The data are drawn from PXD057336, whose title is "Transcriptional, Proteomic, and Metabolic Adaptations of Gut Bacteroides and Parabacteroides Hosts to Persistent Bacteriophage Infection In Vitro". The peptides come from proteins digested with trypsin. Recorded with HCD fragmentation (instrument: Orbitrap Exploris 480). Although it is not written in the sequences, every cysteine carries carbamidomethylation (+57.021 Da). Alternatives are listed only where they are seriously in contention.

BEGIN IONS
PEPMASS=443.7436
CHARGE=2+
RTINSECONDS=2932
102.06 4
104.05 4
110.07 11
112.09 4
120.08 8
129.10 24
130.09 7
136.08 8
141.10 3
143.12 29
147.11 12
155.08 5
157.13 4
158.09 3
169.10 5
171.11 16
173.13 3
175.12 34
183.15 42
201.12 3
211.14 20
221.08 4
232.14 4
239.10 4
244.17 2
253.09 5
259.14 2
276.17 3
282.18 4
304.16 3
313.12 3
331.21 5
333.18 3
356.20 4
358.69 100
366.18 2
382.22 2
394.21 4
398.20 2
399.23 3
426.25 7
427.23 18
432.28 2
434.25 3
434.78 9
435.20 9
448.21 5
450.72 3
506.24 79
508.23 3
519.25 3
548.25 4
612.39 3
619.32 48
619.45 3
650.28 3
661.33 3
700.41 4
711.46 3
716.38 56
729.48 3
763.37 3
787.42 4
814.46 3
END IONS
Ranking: {"VAPLAMER": "99%"}
Calculated mass: 885.4742 Da
Mass error: -1.8 ppm
Matched intensity: 69%
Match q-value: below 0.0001
Annotated peaks: 175.12 = y1, 304.16 = y2, 435.20 = y3, 506.24 = y4, 619.32 = y5, 716.38 = y6, 358.69 = y6²⁺, 787.42 = y7, 394.21 = y7²⁺, 171.11 = b2, 158.09 = y1-NH3, 143.12 = a2, 141.10 = internal AP-CO, 169.10 = internal AP, 183.15 = internal PL-CO, 211.14 = internal PL, 282.18 = internal APL, 102.06 = imm E, 104.05 = imm M, 112.09 = imm R-NH3